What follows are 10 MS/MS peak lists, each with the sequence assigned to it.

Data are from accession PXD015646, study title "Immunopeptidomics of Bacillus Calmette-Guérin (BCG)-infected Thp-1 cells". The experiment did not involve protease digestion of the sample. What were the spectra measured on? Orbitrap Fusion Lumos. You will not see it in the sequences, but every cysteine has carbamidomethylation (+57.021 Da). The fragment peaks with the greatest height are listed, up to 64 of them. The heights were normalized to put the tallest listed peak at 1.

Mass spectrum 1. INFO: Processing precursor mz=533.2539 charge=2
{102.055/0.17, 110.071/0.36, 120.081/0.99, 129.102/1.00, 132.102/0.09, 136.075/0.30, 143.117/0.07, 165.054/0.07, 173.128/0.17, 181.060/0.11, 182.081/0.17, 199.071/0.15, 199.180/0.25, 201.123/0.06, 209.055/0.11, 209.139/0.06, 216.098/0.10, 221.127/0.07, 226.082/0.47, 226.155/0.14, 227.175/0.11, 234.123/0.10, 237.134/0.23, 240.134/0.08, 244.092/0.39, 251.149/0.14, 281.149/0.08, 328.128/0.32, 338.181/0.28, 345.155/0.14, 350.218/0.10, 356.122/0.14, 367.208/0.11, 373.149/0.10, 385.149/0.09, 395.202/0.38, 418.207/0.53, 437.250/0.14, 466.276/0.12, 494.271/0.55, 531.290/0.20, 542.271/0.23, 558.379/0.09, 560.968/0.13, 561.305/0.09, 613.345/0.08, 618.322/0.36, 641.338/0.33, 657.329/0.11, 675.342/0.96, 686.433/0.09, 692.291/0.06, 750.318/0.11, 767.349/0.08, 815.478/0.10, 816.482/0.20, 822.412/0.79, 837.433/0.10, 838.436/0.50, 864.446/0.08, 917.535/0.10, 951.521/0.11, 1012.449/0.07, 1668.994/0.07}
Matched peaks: y1 at 182.081, y2 at 281.149, y3 at 418.207, y4 at 531.290, y5 at 618.322, y6 at 675.342, y7 at 822.412, b2 at 244.092, y6-H2O at 657.329, b2-H2O at 226.082, b3-H2O at 373.149, b7-H2O at 767.349, a1 at 102.055, a2 at 216.098, int SI-CO at 173.128, int SI at 201.123, int HV-CO at 209.139, int HV at 237.134, int IH at 251.149, int SIH at 338.181, int IHV at 350.218, int GSIH at 395.202, int SIHV at 437.250, immonium H at 110.071, immonium F at 120.081, immonium Y at 136.075
Likeliest peptide: ENFGSIHVY 99%
Theoretical neutral mass: 1064.4927 Da | Matched intensity: 55% | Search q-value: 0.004 | From protein: Dihydroxyacetone phosphate acyltransferase (GNPAT, O15228) | Residues: 319-327

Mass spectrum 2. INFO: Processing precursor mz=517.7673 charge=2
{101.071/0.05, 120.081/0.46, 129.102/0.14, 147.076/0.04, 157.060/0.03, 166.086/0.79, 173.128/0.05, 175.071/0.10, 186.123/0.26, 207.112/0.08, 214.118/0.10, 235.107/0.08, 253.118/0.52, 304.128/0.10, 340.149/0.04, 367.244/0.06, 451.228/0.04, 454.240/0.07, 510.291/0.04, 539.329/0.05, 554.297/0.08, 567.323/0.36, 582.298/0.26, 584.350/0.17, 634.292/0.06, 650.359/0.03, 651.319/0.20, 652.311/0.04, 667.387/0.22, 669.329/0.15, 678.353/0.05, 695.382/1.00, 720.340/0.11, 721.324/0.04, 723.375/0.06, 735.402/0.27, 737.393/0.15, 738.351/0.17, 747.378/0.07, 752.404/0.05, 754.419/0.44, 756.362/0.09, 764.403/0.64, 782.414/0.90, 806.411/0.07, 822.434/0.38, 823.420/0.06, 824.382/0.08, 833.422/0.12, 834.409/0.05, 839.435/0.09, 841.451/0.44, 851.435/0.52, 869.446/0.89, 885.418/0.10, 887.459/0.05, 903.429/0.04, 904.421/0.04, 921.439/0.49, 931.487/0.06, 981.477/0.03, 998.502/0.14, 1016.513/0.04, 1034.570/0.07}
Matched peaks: y1 at 166.086, y2 at 253.118, y3 at 340.149, y7 at 824.382, y8 at 921.439, b3 at 367.244, b5 at 567.323, b6 at 695.382, b7 at 782.414, b8 at 869.446, y2-H2O at 235.107, y8-H2O at 903.429, y8-NH3 at 904.421, b6-NH3 at 678.353, b7-H2O at 764.403, b8-H2O at 851.435, a5 at 539.329, a6 at 667.387, a7 at 754.419, a8 at 841.451, int SS-CO at 147.076, int SS-H2O at 157.060, int SS at 175.071, int PRAE at 454.240, int PRAEQ at 582.298, int PRAEQS at 669.329, immonium Q at 101.071, immonium F at 120.081
Likeliest peptide: LPRAEQSSF 99%
Theoretical neutral mass: 1033.5193 Da | Matched intensity: 71% | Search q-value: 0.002 | From protein: C-type mannose receptor 2 (MRC2, Q9UBG0) | Residues: 1395-1403

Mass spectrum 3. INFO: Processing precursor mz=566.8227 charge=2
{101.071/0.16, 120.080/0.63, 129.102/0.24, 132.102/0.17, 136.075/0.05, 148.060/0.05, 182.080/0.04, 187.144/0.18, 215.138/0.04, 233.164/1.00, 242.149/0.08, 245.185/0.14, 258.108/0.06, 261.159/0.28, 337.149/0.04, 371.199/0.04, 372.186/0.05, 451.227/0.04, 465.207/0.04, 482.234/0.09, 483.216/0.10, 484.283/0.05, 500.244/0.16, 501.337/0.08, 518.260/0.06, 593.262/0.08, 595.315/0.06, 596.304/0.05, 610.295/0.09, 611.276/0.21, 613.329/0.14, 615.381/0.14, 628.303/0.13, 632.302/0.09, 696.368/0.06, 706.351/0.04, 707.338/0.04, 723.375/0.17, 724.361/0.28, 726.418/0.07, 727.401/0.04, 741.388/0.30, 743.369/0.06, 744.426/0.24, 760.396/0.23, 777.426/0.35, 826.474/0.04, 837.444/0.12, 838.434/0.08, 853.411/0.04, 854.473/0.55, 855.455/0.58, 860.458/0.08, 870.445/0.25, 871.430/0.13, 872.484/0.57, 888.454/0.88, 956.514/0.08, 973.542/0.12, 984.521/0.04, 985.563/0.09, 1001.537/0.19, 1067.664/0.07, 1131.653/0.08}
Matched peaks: y1 at 132.102, y2 at 245.185, y4 at 501.337, y5 at 615.381, y6 at 744.426, y7 at 872.484, y8 at 985.563, b2 at 261.159, b4 at 518.260, b5 at 632.302, b6 at 760.396, b7 at 888.454, b8 at 1001.537, y6-H2O at 726.418, y6-NH3 at 727.401, y7-H2O at 854.473, y7-NH3 at 855.455, y8-H2O++ at 484.283, b4-H2O at 500.244, b6-NH3 at 743.369, b7-H2O at 870.445, b7-NH3 at 871.430, b8-NH3 at 984.521, a2 at 233.164, a7 at 860.458, a8 at 973.542, int LQ at 242.149, int QE at 258.108, int ENK at 372.186, immonium Q at 101.071, immonium F at 120.080
Likeliest peptide: FLQENKQLL 99%
Theoretical neutral mass: 1131.6288 Da | Matched intensity: 68% | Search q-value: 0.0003 | From protein: Aldehyde dehydrogenase family 3 member B1 (ALDH3B1, P43353) | Residues: 36-44

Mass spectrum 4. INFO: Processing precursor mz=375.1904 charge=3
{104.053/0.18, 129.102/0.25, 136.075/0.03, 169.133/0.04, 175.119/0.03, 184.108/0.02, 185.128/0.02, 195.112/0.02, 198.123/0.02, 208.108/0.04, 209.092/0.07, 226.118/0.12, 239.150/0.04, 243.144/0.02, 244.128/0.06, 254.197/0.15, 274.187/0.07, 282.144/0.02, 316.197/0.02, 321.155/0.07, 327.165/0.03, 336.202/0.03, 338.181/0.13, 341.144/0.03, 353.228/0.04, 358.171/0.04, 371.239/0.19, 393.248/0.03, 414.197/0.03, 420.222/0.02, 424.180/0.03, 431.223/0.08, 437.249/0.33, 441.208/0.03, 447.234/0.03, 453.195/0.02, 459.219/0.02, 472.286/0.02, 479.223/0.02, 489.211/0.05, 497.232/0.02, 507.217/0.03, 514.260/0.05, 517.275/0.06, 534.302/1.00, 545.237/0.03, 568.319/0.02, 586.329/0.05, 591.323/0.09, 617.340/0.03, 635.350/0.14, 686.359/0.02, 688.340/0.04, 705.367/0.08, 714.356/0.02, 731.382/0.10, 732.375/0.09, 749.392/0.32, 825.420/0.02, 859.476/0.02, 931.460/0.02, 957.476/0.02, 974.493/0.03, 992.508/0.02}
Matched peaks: y2 at 338.181, y3 at 437.249, y4 at 534.302, y5 at 635.350, y6 at 749.392, y8 at 992.508, b4 at 489.211, y2-NH3 at 321.155, y3-NH3 at 420.222, y4-NH3 at 517.275, y5-H2O at 617.340, y6-H2O at 731.382, y7-H2O at 859.476, y8-H2O at 974.493, int KN at 243.144, int DK at 244.128, int PVR at 353.228, int DKN at 358.171, int DKNT at 459.219, immonium M at 104.053, immonium Y at 136.075
Likeliest peptide: MDKNTPVRY 99%
Theoretical neutral mass: 1122.5492 Da | Matched intensity: 57% | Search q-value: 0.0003 | From protein: Eukaryotic translation initiation factor 3 subunit M (EIF3M, Q7L2H7) | Residues: 113-121

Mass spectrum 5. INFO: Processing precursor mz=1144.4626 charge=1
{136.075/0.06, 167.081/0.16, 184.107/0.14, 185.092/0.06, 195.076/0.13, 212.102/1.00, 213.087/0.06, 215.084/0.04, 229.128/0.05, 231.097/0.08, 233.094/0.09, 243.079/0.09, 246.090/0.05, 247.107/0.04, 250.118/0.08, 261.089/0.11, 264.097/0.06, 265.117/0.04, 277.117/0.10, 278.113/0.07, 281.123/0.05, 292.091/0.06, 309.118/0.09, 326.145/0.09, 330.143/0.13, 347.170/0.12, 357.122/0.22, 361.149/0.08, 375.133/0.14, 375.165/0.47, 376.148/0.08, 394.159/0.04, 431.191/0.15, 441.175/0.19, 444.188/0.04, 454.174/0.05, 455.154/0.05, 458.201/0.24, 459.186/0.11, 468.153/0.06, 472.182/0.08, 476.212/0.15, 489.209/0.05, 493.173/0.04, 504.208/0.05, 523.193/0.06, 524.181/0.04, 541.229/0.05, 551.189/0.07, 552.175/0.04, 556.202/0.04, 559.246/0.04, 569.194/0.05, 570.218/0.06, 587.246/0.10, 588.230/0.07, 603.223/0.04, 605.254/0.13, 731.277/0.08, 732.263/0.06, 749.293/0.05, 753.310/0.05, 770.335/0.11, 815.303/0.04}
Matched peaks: y4 at 559.246, y6 at 770.335, b2 at 261.089, b3 at 375.133, b4 at 472.182, b6 at 749.293, y2-H2O at 277.117, y4-H2O at 541.229, y6-NH3 at 753.310, b4-H2O at 454.174, b4-NH3 at 455.154, b5-NH3 at 569.194, b6-H2O at 731.277, b6-NH3 at 732.263, a2 at 233.094, a4 at 444.188, immonium Y at 136.075
Likeliest peptide: EMNPNYTEF 99%
Theoretical neutral mass: 1143.4543 Da | Matched intensity: 19% | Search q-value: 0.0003

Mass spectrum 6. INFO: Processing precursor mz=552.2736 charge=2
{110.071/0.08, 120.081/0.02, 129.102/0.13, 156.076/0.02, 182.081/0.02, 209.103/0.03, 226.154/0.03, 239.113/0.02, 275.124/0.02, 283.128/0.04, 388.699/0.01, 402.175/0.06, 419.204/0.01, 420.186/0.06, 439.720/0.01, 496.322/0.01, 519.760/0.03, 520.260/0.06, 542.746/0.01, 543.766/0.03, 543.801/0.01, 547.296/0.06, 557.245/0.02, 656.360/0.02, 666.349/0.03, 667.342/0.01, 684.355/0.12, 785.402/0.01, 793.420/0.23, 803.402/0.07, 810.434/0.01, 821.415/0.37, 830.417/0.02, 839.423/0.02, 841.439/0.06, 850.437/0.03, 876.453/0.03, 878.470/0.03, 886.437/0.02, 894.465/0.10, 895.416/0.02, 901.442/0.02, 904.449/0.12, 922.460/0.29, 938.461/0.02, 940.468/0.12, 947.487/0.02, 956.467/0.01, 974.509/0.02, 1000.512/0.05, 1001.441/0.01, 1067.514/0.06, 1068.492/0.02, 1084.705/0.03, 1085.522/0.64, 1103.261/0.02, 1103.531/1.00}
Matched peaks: y1 at 182.081, y2 at 283.128, y3 at 420.186, y4 at 557.245, y6 at 841.439, y7 at 956.467, b3 at 419.204, b4 at 547.296, b5 at 684.355, b6 at 821.415, b7 at 922.460, y7-H2O at 938.461, b3-NH3 at 402.175, b5-H2O at 666.349, b6-H2O at 803.402, b7-H2O at 904.449, a5 at 656.360, a6 at 793.420, a7 at 894.465, prec at 1103.531, immonium H at 110.071, immonium F at 120.081
Likeliest peptide: FDRKHHTY 99%
Theoretical neutral mass: 1102.5308 Da | Matched intensity: 63% | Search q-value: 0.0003 | From protein: Melanoma-associated antigen F1 (MAGEF1, Q9HAY2) | Residues: 136-143

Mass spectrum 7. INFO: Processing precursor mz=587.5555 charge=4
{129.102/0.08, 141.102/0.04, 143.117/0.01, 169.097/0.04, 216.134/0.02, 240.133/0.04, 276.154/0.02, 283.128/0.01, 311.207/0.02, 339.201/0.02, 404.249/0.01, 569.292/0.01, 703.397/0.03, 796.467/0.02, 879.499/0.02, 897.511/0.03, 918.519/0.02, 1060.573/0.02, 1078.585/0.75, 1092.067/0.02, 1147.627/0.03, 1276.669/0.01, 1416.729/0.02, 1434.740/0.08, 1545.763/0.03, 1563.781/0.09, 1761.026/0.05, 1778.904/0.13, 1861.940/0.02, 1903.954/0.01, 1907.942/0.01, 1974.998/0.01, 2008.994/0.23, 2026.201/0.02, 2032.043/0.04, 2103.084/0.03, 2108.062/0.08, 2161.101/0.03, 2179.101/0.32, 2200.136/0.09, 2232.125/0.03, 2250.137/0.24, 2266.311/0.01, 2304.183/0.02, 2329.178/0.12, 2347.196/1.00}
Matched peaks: y2 at 276.154, y3 at 404.249, y6 at 703.397, y8 at 918.519, y11 at 1147.627, y12 at 1276.669, y14 at 1434.740, y15 at 1563.781, y17 at 1778.904, y18 at 1907.942, y19 at 2008.994, y20 at 2108.062, y21 at 2179.101, y22 at 2250.137, b2 at 169.097, b3 at 240.133, b4 at 339.201, b6 at 569.292, b22 at 2200.136, y14-H2O at 1416.729, y15-H2O at 1545.763, y21-H2O at 2161.101, y22-H2O at 2232.125, b22-NH3++ at 1092.067, a2 at 141.102, a4 at 311.207, prec at 2347.196, int SK at 216.134
Likeliest peptide: PAAVTESKEGTEASASKGLEKKE 99%
Theoretical neutral mass: 2346.1914 Da | Matched intensity: 68% | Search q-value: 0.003 | From protein: Signal peptide peptidase (HM13, Q8TCT9) | Residues: 354-376

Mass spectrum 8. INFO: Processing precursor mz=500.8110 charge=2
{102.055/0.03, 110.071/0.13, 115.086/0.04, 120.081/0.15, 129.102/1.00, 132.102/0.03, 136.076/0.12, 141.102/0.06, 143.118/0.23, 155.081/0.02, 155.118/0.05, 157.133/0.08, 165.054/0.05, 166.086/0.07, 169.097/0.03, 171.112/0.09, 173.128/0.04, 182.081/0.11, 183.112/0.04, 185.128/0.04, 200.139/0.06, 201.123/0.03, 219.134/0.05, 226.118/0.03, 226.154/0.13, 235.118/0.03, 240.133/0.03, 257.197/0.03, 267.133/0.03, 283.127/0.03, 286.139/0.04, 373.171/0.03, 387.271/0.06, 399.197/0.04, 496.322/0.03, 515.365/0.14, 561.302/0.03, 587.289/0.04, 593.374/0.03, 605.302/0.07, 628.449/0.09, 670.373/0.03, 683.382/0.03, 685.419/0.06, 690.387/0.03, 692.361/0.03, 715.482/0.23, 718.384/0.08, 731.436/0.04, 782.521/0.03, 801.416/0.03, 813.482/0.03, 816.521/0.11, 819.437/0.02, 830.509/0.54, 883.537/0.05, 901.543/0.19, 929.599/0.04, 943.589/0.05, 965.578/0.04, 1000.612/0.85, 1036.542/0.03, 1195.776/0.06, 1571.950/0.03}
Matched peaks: y3 at 387.271, y4 at 515.365, y5 at 628.449, y6 at 715.482, y7 at 830.509, y8 at 943.589, b2 at 171.112, b3 at 286.139, b4 at 373.171, b8 at 883.537, y7-NH3 at 813.482, a2 at 143.118, prec at 1000.612
Likeliest peptide: GLDSLKLRV 99%
Theoretical neutral mass: 999.6077 Da | Matched intensity: 40% | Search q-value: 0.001 | From protein: Spatacsin (SPG11, Q96JI7) | Residues: 1262-1270

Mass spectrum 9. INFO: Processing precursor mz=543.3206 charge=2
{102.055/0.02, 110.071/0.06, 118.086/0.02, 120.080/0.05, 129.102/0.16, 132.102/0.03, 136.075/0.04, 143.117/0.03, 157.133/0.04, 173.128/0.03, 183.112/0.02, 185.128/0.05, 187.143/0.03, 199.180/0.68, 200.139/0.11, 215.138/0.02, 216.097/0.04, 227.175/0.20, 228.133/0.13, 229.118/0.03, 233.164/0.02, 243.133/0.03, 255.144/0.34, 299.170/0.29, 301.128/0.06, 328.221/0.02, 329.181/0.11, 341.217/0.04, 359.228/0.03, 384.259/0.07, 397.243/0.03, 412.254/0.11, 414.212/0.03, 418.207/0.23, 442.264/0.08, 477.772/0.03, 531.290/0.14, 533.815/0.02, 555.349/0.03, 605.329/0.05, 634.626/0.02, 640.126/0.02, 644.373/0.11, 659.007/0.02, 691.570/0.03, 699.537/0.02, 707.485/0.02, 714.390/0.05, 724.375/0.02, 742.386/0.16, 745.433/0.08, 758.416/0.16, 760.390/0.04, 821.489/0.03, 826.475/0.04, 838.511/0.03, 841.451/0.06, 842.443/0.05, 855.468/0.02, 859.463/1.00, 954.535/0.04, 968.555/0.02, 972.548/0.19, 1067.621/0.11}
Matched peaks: y1 at 118.086, y2 at 255.144, y3 at 418.207, y4 at 531.290, y5 at 644.373, y6 at 758.416, y7 at 859.463, y8 at 972.548, b2 at 227.175, b3 at 328.221, b4 at 442.264, b5 at 555.349, b8 at 968.555, y7-H2O at 841.451, y7-NH3 at 842.443, y8-H2O at 954.535, y8-H2O++ at 477.772, a2 at 199.180, int IT-CO at 187.143, int NL-CO at 200.139, int IT at 215.138, int TN at 216.097, int NL at 228.133, int YH at 301.128, int ITN at 329.181, int NLL at 341.217, int LYH at 414.212, immonium H at 110.071, immonium Y at 136.075
Likeliest peptide: IITNLLYHV 99%
Theoretical neutral mass: 1084.6281 Da | Matched intensity: 69% | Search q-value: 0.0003 | From protein: Lysosomal acid glucosylceramidase (GBA1, P04062) | Residues: 406-414

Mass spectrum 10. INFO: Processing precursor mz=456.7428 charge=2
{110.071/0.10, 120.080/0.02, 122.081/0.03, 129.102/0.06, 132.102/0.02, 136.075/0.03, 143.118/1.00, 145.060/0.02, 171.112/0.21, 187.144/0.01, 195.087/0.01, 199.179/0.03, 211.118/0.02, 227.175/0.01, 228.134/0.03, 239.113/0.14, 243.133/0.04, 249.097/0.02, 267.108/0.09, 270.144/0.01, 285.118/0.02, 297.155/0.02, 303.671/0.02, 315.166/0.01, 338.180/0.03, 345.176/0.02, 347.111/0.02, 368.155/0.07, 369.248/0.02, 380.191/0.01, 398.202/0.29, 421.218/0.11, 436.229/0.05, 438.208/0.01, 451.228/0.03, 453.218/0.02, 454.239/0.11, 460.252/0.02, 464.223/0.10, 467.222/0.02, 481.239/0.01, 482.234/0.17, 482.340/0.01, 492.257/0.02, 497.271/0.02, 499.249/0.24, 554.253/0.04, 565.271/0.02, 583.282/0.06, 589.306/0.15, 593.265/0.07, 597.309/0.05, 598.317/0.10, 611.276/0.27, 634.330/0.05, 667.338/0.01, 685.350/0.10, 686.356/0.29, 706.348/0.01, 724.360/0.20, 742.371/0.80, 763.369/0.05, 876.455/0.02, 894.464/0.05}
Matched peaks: y1 at 132.102, y3 at 398.202, y4 at 499.249, y5 at 598.317, y6 at 685.350, y7 at 742.371, b2 at 171.112, b3 at 228.134, b4 at 315.166, y2-H2O at 243.133, y3-H2O at 380.191, y4-H2O at 481.239, y6-H2O at 667.338, y7-H2O at 724.360, b4-H2O at 297.155, b6-H2O at 497.271, b7-H2O at 634.330, b8-H2O at 763.369, a2 at 143.118, int GS at 145.060, int TH-CO at 211.118, int TH at 239.113, int HE-H2O at 249.097, int HE at 267.108, int VTH at 338.180, int GSVT at 345.176, int THE at 368.155, int VTHE at 467.222, immonium H at 110.071
Likeliest peptide: GLGSVTHEL 99%
Theoretical neutral mass: 911.4712 Da | Matched intensity: 65% | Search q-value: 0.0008 | From protein: Diamine oxidase [copper-containing] (AOC1, P19801) | Residues: 377-385